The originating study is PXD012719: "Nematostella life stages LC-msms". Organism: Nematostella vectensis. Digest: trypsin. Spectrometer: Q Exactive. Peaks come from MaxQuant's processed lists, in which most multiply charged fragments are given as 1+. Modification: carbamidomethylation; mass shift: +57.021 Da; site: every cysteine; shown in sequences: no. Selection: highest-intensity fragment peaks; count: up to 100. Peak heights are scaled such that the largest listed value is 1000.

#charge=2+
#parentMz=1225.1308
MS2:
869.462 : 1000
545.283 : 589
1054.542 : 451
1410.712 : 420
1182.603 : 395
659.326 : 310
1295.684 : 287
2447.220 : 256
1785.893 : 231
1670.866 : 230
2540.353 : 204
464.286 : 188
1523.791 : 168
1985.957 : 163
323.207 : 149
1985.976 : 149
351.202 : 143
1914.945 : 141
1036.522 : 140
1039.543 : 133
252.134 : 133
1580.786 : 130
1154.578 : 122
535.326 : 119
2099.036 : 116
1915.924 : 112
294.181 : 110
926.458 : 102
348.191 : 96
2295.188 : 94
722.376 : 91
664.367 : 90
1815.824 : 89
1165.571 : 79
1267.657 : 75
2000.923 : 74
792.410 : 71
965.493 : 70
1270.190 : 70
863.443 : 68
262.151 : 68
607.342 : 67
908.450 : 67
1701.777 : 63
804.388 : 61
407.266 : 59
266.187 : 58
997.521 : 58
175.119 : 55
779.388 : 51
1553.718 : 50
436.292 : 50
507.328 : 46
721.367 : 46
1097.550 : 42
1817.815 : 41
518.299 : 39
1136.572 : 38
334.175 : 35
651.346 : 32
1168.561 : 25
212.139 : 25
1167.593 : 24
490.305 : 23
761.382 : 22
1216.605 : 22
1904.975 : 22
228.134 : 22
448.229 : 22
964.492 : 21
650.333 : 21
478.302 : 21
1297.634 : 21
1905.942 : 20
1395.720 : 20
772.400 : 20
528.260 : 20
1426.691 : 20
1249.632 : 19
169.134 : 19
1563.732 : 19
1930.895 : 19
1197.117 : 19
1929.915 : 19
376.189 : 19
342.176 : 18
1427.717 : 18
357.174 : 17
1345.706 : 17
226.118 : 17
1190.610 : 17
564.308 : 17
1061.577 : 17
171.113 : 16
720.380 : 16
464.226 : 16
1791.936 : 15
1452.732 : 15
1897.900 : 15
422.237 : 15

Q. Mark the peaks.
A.
- y1 +R, 175.119
- y2 +S, 262.151
- y3 +W, 448.229
- y4 +P, 545.283
- y5 +N, 659.326
- y7 +PI, 869.462
- y8 +Q, 997.521
- y9 +G, 1054.542
- y10 +Q, 1182.603
- y11 +I, 1295.684
- y12 +D, 1410.712
- y13 +L, 1523.791
- y14 +F, 1670.866
- y15 +D, 1785.893
- y16 +E, 1914.945
- y17 +A, 1985.976
- y20 +PVL, 2295.188
- b3 +GPP, 252.134
- b4 +V, 351.202
- b5 +L, 464.286
- b6 +A, 535.326
- b7 +E, 664.367
- b8 +D, 779.388
- b9 +F, 926.458
- b10 +L, 1039.543
- b11 +D, 1154.578
- b12 +I, 1267.657
- b13 +Q, 1395.720
- b14 +G, 1452.732
- b15 +Q, 1580.786
- b18 +PIN, 1904.975
- y4-NH3, 528.260
- y10-NH3, 1165.571
- y16-NH3, 1897.900
- b8-H2O, 761.382
- b9-H2O, 908.450
- b11-H2O, 1136.572
- a4, 323.207
- a5, 436.292
- a6, 507.328
- prec-NH3²⁺, 1216.605
- internal-QP, 226.118
- internal-IN, 228.134
- internal-PPV, 294.181
- internal-DIQ, 357.174
- internal-DFL, 376.189
- internal-PPVL, 407.266
- internal-PINP, 422.237
- internal-PPVLA, 478.302
- internal-PPVLAE, 607.342

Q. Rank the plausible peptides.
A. GPPVLAEDFLDIQGQPINPWSR [99%]

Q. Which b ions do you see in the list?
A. b3, b4, b5, b6, b7, b8, b9, b10, b11, b12, b13, b14, b15 and b18.

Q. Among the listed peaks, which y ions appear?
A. y1, y2, y3, y4, y5, y7, y8, y9, y10, y11, y12, y13, y14, y15, y16, y17 and y20.

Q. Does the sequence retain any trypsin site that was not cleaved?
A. No, none.

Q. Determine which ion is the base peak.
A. That peak, m/z 869.462, is y7: the last 7 residues (PINPWSR), charge 1+.